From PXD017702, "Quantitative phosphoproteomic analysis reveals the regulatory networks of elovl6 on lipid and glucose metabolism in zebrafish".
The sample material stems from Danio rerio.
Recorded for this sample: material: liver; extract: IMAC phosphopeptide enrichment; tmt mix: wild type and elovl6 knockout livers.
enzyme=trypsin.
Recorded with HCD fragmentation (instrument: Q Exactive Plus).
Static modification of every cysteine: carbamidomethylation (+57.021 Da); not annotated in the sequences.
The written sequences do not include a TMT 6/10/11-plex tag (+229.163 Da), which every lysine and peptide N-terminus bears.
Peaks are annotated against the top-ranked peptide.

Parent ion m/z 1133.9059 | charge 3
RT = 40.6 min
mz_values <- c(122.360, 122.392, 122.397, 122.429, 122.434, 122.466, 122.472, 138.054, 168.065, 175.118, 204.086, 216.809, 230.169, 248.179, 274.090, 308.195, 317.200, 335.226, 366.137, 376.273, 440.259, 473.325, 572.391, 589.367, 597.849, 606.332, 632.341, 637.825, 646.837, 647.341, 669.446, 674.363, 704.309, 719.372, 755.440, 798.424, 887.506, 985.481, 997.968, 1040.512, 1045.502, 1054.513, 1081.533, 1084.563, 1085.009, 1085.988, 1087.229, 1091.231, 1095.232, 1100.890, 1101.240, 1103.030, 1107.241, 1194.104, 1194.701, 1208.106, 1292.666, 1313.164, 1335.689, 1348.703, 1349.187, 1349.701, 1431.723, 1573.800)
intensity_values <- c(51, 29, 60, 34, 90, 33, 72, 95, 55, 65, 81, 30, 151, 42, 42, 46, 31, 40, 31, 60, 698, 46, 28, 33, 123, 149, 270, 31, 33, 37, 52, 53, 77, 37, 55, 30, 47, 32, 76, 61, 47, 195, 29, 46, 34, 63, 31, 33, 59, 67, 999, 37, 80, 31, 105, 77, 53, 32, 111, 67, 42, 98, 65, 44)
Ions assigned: 1101.240 = precursor-H3PO4(3+) | 440.259 = y4 | 632.341 = b4 | 1054.513 = b19(2+) | 230.169 = cleaved tag | 606.332 = y6-H3PO4 | 597.849 = y12-H3PO4(2+) | 1335.689 = y27-H3PO4(2+) | 1194.701 = y12-H3PO4 | 704.309 = y6 | 1208.106 = b22(2+) | 997.968 = b18(2+) | 1348.703 = b25(2+) | 1431.723 = b27-H3PO4(2+) | 175.118 = y1 | 1292.666 = y12 | 1045.502 = b19-H2O(2+) | 887.506 = y9-H3PO4 | 308.195 = LPP internal | 647.341 = y12(2+) M+1 | 1103.030 = b20(2+) | 719.372 = b5 | 589.367 = PPLPLA internal | 646.837 = y12(2+) | 985.481 = y9 | 1313.164 = b24(2+) | 637.825 = b10(2+) | 317.200 = b1 | 1081.533 = y10-NH3
Potential peptides: {"STVDSPSQSRPSSSSSTSLPPLPLAPS(ph)PPAR": "fairly confident, 90%"}
Mass error: +1.1 ppm
Matched intensity: 68%
Bond coverage: 12 of 30
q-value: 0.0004
Source protein: Activating transcription factor 7-interacting protein 1 (atf7ip, A0JME2)
Measured neutral mass: 3398.696 Da
Stretches of unproven order: T2-D4, P6-R10, P11-S18, P21-L22, P23-L24, P26-S27, P28-A30